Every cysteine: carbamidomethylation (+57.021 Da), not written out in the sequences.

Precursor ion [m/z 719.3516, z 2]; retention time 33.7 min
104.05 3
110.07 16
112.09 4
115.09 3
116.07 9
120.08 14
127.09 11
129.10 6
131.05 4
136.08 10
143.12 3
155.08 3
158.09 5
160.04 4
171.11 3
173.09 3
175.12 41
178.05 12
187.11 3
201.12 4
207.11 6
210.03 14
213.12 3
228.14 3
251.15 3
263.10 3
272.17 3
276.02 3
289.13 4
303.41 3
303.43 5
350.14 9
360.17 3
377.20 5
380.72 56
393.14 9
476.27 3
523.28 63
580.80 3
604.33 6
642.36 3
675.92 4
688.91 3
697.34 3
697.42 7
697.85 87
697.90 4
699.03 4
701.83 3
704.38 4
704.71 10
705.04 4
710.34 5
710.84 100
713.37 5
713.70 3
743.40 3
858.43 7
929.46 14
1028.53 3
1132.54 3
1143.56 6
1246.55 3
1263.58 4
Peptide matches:
1) [+43.0058]-SFDVADRQVAMR 85%
Calculated mass: 1436.6830 Da
Matched intensity: 58%
Bonds covered: 9 of 11
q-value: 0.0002
Protein match: Lipoprotein (NITINOP_3323, A0A0S4KV72)
Residues: 51-62
Taxon: Candidatus Nitrospira
Annotated peaks: M immonium 104.05, R-NH3 immonium 112.09, F immonium 120.08, b1 131.05, int(VA-CO) 143.12, y1-NH3 158.09, int(VA) 171.11, y1 175.12, int(QV) 228.14, int(FD) 263.10, y2-NH3 289.13, y3-NH3 360.17, y3 377.20, y6^2 380.72, b3 393.14, y4 476.27, y9^2 523.28, y10^2 580.80, y5 604.33, prec-H2O^2 710.34, prec-NH3^2 710.84, y6-NH3 743.40, y7-NH3 858.43, y8-NH3 929.46, y9-NH3 1028.53, b10 1132.54, y10-NH3 1143.56, b11-NH3 1246.55, b11 1263.58

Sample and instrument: Taxon: Candidatus Nitrospira inopinata. Protease: trypsin. The spectra come from Q Exactive HF, and fragmentation was by HCD.